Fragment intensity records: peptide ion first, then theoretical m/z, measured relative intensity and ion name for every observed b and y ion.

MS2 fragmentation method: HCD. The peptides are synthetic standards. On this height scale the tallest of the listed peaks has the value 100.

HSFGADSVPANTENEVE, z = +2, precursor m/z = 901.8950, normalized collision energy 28
[148.060,6%] = y(1)+, [225.098,6%] = b(2)+, [247.129,15%] = y(2)+,
[372.167,3%] = b(3)+, [376.171,2%] = y(3)+, [429.188,2%] = b(4)+,
[490.214,2%] = y(4)+, [500.225,4%] = b(5)+, [592.770,5%] = b(12)++,
[615.252,12%] = b(6)+, [702.284,10%] = b(7)+, [714.313,3%] = b(14)++,
[720.305,3%] = y(6)+, [778.834,35%] = b(15)++, [801.353,100%] = b(8)+,
[834.348,2%] = y(7)+, [969.442,8%] = b(10)+, [1002.437,53%] = y(9)+,
[1083.485,7%] = b(11)+, [1184.533,6%] = b(12)+, [1313.576,11%] = b(13)+,
[1427.619,3%] = b(14)+, [1556.661,7%] = b(15)+

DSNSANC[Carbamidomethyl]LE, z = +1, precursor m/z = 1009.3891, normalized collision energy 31
[317.109,27%] = b(3)+, [404.141,55%] = b(4)+, [421.175,45%] = y(3)+,
[475.178,55%] = b(5)+, [535.218,25%] = y(4)+, [589.221,34%] = b(6)+,
[606.255,21%] = y(5)+, [749.252,100%] = b(7)+

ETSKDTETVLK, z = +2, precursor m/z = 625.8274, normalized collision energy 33
[147.113,100%] = y(1)+, [231.098,16%] = b(2)+, [260.197,95%] = y(2)+,
[318.130,1%] = b(3)+, [359.265,15%] = y(3)+, [403.219,1%] = y(7)++,
[446.225,4%] = b(4)+, [446.698,3%] = b(8)++, [460.313,24%] = y(4)+,
[467.266,20%] = y(8)++, [510.782,32%] = y(9)++, [561.306,20%] = y(10)++,
[589.356,9%] = y(5)+, [662.299,14%] = b(6)+, [690.403,32%] = y(6)+,
[791.342,12%] = b(7)+, [805.430,81%] = y(7)+, [892.389,19%] = b(8)+,
[933.525,20%] = y(8)+, [991.458,12%] = b(9)+, [1020.557,32%] = y(9)+,
[1104.542,3%] = b(10)+, [1121.605,2%] = y(10)+

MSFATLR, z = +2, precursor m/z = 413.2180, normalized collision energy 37
[175.119,66%] = y(1)+, [219.080,14%] = b(2)+, [288.203,10%] = y(2)+,
[366.148,2%] = b(3)+, [389.251,30%] = y(3)+, [460.288,74%] = y(4)+,
[607.356,66%] = y(5)+, [694.388,100%] = y(6)+